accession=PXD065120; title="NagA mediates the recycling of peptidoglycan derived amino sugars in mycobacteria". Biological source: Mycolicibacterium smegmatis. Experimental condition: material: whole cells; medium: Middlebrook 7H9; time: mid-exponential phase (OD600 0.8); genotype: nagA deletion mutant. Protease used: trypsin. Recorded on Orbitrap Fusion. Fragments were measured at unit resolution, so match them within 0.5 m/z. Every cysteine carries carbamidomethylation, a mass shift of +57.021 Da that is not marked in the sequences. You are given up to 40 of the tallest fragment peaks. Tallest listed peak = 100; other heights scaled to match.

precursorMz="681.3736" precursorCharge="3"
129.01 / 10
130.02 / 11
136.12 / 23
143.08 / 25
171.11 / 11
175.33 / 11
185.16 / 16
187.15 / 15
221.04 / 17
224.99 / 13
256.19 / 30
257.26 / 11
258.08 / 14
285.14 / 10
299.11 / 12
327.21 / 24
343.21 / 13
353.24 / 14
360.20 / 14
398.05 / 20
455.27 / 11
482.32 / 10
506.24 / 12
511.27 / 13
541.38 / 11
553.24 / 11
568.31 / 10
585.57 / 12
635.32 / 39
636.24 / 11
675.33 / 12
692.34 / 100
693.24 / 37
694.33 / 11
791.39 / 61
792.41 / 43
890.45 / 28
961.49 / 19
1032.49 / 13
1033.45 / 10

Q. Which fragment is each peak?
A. y4 at 360.20 | y7 +GSM at 635.32 | y8 +G at 692.34 | y9 +V at 791.39 | y10 +V at 890.45 | y11 +A at 961.49 | y12 +A at 1032.49 | b2 +AA at 143.08 | b3 +L at 256.19 | b4 +A at 327.21 | b6 +AL at 511.27 | b7 +G at 568.31 | b12(2+) at 541.38 | y3-H2O at 285.14 | y4-NH3 at 343.21 | y7+i at 636.24 | y8+i at 693.24 | y12+i at 1033.45

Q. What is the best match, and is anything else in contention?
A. AALAALGITEVAAVVGGSMGGAR
Est. probability: 99%

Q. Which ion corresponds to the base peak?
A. The m/z 692.34 peak is y8, meaning the last 8 residues (GGSMGGAR), charge 1+.